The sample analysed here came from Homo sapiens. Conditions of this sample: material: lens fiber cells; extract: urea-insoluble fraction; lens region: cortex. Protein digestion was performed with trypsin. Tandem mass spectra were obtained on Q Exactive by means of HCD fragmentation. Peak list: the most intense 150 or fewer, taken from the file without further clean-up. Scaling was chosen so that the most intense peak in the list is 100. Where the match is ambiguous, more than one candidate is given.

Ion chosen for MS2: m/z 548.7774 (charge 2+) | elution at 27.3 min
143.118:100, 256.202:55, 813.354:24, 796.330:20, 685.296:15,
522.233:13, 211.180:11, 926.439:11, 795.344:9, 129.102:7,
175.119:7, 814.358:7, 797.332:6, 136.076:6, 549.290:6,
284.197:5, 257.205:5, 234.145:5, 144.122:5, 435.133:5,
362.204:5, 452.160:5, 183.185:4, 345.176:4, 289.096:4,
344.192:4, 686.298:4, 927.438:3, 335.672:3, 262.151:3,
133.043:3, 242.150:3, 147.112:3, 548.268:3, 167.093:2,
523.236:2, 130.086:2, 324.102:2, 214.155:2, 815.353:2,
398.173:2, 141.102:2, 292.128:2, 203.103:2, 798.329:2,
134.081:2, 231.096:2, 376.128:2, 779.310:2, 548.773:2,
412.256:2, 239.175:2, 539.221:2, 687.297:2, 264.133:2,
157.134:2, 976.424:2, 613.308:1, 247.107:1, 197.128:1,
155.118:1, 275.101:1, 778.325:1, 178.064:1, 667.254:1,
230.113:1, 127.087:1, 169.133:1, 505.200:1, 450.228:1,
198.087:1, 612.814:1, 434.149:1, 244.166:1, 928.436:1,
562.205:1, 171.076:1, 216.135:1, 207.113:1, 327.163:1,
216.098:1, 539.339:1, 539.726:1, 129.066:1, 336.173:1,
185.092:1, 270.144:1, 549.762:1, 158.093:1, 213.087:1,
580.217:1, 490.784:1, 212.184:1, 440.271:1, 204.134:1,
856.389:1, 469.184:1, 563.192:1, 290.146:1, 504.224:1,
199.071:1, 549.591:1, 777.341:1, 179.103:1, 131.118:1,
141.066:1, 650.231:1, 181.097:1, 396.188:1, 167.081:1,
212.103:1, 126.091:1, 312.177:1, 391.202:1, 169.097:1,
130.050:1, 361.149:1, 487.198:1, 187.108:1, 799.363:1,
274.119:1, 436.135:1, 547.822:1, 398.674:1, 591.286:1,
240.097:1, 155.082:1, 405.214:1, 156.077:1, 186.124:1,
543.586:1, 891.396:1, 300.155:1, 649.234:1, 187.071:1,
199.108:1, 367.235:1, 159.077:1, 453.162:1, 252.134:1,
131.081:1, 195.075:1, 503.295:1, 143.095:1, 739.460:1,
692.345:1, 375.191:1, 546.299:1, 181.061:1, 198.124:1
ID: [+57.0215]-LIQYC[+57.0215]QSK
Probability: 0.90
Mods: carbamidomethylation on the N-terminus and carbamidomethylation on C5
Monoisotopic mass: 1095.5383 Da
Mass error: +1.8 ppm
Cleavages seen: 7 of 7
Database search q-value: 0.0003
Source protein: Aldo-keto reductase family 1 member B1 (AKR1B1, P15121)
Order not fixed by the main ion series: none
Ions assigned: 147.112 y1, 234.145 y2, 362.204 y3, 522.233 y4, 685.296 y5, 813.354 y6, 926.439 y7, 284.197 b2, 412.256 b3, 129.102 y1-H2O, 130.086 y1-NH3, 216.135 y2-H2O, 344.192 y3-H2O, 345.176 y3-NH3, 504.224 y4-H2O, 795.344 y6-H2O, 796.330 y6-NH3, 398.173 y6-H2O^2, 143.118 a1, 256.202 a2, 548.773 prec^2, 198.087 internal QS-H2O, 214.155 internal IQ-CO, 216.098 internal QS, 242.150 internal IQ, 264.133 internal QY-CO, 289.096 internal C[+57.0215]Q, 292.128 internal QY, 324.102 internal YC[+57.0215], 376.128 internal C[+57.0215]QS, 405.214 internal IQY, 452.160 internal QYC[+57.0215], 580.217 internal QYC[+57.0215]Q, 133.043 immonium C(cam), 136.076 immonium Y, 144.122 a1+i, 257.205 a2+i, 398.674 y6-H2O^2+i, 453.162 internal QYC[+57.0215]+i, 523.236 y4+i, 686.298 y5+i, 687.297 y5+2i, 797.332 y6-NH3+i, 798.329 y6-NH3+2i, 814.358 y6+i, 927.438 y7+i, 928.436 y7+2i